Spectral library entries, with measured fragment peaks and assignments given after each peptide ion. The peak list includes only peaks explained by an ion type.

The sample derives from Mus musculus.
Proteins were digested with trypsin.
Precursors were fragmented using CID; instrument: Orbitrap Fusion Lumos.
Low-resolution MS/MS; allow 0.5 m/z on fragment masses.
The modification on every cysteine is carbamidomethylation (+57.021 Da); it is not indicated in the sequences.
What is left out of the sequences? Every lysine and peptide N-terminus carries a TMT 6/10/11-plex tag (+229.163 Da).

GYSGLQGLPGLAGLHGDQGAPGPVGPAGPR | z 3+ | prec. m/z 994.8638
554.32 17 y6+
707.44 7 b5+
735.64 24 y16++
807.61 9 y9+
818.48 8 b6-NH3+
820.56 11 y18++
826.25 31 b15++
835.44 19 b6+
854.79 14 b16++
856.17 8 y19++
892.55 27 b7+
893.45 11 b7+ isotope
904.57 100 y10+
905.58 47 y10+ isotope
912.28 45 b17++
941.45 8 y21++
975.92 15 b18++
1004.68 17 b19++
1005.60 63 b8+
1006.60 36 b8+ isotope
1032.58 21 y12+
1033.64 16 y12+ isotope
1040.04 33 b20++
1074.55 18 y24++
1143.59 9 y13-NH3+
1160.66 26 y13+
1161.69 13 y13+ isotope
1272.70 13 b11+
1273.75 8 b11+ isotope
1275.67 13 y14+
1276.66 8 y14+ isotope
1332.72 54 y15+
1333.73 42 y15+ isotope
1343.79 16 b12+
1344.81 8 b12+ isotope
1400.85 10 b13+
1469.81 19 y16+
1470.81 10 y16+ isotope
1513.90 28 b14+
1514.91 24 b14+ isotope
1639.80 7 y18+
Estimated confidence: 99%

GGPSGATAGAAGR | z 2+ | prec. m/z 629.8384
286.12 16 y3-NH3+
287.10 26 b1+
316.17 12 a2+
344.19 30 b2+
431.21 12 y5+
500.29 8 a4+
502.31 21 y6+
528.34 16 b4+
585.37 33 b5+
603.25 19 y7+
621.03 100 precursor-H2O++
656.33 34 b6+
674.39 15 y8+
731.41 20 y9+
739.41 8 b7-H2O+
757.44 35 b7+
818.42 9 y10+
828.46 35 b8+
885.54 32 b9+
915.46 56 y11+
916.51 10 y11+ isotope
956.52 52 b10+
957.60 8 b10+ isotope
972.46 34 y12+
1027.58 30 b11+
1028.45 10 b11+ isotope
1084.56 32 b12+
1085.50 9 b12+ isotope
Estimated confidence: 99%

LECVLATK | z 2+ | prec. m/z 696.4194
343.31 17 b1+
460.94 46 y6++
472.30 46 b2+
477.26 31 y2+
548.34 33 y3+
604.25 14 a3+
661.36 46 y4+
687.58 17 precursor-H2O++
731.39 37 b4+
760.41 26 y5+
761.37 15 y5+ isotope
844.41 35 b5+
915.47 27 b6+
920.52 100 y6+
921.47 71 y6+ isotope
1016.53 20 b7+
1049.63 53 y7+
Estimated confidence: 99%

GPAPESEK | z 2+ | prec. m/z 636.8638
259.24 19 a1+
287.27 60 b1+
359.31 21 y1-NH3+
376.40 85 y1+
377.38 31 y1+ isotope
410.06 29 y5++
427.35 72 a3+
455.39 91 b3+
592.44 100 y3+
681.52 45 b5+
818.51 96 y5+
897.59 24 b7+
986.65 25 y7+
Estimated confidence: 90%

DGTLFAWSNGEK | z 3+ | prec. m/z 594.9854
376.32 100 y1+
377.36 12 y1+ isotope
382.31 16 y5++ or b5++
418.00 28 b6++
475.37 15 y6++ or a3+
501.92 22 b7-H2O++ or y7-H2O++
505.34 28 y2+
511.00 88 y7++ or b7++
554.51 76 b8++
562.34 54 y3+
563.28 16 y3+ isotope
616.42 14 b4+
639.67 59 b10++
659.38 26 y4-NH3+
676.39 34 y4+
677.57 12 y4+ isotope
704.55 33 b11++
763.47 50 y5+ or b5+
834.48 78 b6+
835.55 36 b6+ isotope
1020.53 31 y7+ or b7+
Estimated confidence: 99%